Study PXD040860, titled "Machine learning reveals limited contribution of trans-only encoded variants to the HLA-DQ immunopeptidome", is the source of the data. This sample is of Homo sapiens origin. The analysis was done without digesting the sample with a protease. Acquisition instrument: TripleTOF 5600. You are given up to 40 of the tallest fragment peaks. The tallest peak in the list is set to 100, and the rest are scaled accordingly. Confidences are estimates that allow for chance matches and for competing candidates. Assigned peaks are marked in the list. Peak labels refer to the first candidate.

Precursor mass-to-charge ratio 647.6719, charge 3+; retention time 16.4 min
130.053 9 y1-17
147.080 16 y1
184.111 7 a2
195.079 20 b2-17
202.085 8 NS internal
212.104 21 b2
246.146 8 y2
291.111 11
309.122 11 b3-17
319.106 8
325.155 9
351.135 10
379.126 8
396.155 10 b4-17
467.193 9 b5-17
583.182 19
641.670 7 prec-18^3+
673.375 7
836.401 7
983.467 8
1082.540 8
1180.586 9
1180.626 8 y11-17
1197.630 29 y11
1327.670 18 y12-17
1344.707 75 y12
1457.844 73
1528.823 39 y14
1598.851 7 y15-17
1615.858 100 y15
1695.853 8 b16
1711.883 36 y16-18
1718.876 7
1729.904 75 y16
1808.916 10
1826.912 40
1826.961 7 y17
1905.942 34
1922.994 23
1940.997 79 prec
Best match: NPNSAIFGGARPREEVVQ, probability 0.99
PTMs: none
Precursor mass error: +3.8 ppm
Matched intensity: 68%
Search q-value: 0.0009
Protein match: Eukaryotic translation initiation factor 4H (EIF4H, Q15056)
Species: Homo sapiens
Order not fixed by the main ion series: A5-I6, G8-V16